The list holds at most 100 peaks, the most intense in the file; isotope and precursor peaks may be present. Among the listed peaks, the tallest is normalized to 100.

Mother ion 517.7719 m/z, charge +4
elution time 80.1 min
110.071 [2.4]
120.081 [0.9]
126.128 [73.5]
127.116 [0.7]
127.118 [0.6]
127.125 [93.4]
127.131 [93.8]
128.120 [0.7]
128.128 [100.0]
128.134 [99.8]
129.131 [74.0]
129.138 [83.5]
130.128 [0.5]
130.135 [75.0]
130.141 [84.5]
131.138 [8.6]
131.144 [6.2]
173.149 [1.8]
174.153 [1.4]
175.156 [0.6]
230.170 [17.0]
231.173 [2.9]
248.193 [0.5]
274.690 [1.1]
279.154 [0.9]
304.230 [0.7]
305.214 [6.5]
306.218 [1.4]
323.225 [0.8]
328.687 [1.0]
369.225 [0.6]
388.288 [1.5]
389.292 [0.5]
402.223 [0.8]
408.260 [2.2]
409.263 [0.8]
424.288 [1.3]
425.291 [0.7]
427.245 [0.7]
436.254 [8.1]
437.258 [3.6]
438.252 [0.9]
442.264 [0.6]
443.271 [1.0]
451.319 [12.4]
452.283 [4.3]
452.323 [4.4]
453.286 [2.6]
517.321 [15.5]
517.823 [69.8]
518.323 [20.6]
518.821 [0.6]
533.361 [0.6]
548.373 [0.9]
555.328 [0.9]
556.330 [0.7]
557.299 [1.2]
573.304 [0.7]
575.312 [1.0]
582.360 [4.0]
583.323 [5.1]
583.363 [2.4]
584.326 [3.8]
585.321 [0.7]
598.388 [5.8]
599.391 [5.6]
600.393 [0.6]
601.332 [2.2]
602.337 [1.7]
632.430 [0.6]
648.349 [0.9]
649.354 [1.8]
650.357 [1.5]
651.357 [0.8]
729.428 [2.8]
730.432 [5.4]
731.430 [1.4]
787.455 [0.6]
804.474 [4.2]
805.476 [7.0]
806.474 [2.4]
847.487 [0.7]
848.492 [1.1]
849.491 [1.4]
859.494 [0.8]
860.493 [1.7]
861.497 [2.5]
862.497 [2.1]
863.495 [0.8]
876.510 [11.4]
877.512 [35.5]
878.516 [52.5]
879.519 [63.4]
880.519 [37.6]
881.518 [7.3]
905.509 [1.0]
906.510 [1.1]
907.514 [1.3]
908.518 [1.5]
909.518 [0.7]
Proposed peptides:
1. [TMTpro]-DHVFLC[Carbamidomethyl]EGEEPK[TMTpro]	90%
Formula: C79[13C]14H144N18[15N]4O28S
Calculated monoisotopic mass: 2067.0592 Da
Mass error: -0.4 ppm
Share of listed intensity explained: 65%
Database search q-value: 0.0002
Source protein: Jupiter microtubule associated homolog 2 (JPT2, Q9H910)
Residues: 113-124
Precursor neutral mass: 2067.058 Da
Residues whose order the peaks leave open: D1-H2, L5-E10
Explained peaks: imm. H = 110.071 | imm. F = 120.081 | reporter ion = 126.128 | reporter ion = 127.118 | reporter ion = 127.125 | reporter ion = 127.131 | reporter ion = 128.128 | reporter ion = 128.134 | reporter ion = 129.131 | reporter ion = 129.138 | reporter ion = 130.128 | reporter ion = 130.135 | reporter ion = 130.141 | reporter ion = 131.138 | reporter ion = 131.144 | y2++ = 274.690 | b2++ = 279.154 | cleaved tag = 305.214 | cleaved tag isotope = 306.218 | b3++ = 328.687 | b4++ = 402.223 | y1 = 451.319 | y1 isotope = 452.323 | y2 = 548.373 | b2 = 557.299

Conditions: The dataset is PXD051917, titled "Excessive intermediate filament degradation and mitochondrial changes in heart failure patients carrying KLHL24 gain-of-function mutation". The specimen is from Homo sapiens. The digest was prepared with trypsin. These are HCD spectra acquired on Orbitrap Exploris 480.